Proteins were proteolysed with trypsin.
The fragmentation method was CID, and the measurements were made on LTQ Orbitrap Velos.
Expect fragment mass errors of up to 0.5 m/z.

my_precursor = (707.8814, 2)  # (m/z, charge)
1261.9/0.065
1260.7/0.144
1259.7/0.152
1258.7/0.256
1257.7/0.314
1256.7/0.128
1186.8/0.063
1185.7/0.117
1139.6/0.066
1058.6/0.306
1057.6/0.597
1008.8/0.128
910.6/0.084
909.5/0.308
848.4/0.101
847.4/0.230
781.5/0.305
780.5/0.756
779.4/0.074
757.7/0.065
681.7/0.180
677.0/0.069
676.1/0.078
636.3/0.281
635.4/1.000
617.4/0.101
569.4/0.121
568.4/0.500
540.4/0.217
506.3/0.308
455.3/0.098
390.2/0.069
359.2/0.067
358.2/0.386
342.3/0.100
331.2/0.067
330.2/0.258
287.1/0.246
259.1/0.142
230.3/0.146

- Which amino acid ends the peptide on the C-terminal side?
  Arginine (R)

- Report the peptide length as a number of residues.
  It contains 11 residues.

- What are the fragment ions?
  506.3	y4
635.4	y5
847.4	y7
1057.6	y9
287.1	b1
358.2	b2
455.3	b3
568.4	b4
780.5	b6
909.5	b7
1139.6	b9
390.2	y3-NH3
617.4	y5-H2O
330.2	a2
540.4	a4
259.1	a1 or y2-NH3
359.2	b2 13C
569.4	b4 13C
636.3	y5 13C
781.5	b6 13C
848.4	y7 13C
910.6	b7 13C
1058.6	y9 13C

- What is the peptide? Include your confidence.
  (tmt)-GAPLPDEVMTR
Posterior probability: 99%

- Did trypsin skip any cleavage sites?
  Zero missed sites.

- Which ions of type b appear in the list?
  b1, b2, b3, b4, b6, b7 and b9.